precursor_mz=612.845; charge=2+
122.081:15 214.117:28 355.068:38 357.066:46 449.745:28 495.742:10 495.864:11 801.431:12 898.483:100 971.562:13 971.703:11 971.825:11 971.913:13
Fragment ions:
801.43 → y7+
898.48 → y8+ +P
449.75 → y8++
214.12 → b2+ +VN
Matches:
#1 VNLPPLVEESK: probable
Modified residues: none
Elemental formula: C55H93N13O18
Explained intensity: 50%
Cleavages seen: 3 of 10
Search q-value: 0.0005
Precursor neutral mass: 1223.675 Da
Residues the ladder does not order: V1-N2, P5-K11

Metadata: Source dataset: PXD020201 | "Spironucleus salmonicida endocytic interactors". Sample from Spironucleus salmonicida. Experimental condition: extract: native anti-HA co-immunoprecipitation eluate. Peptides were generated by digestion with trypsin. The experiment used Orbitrap Fusion Lumos as its mass spectrometer.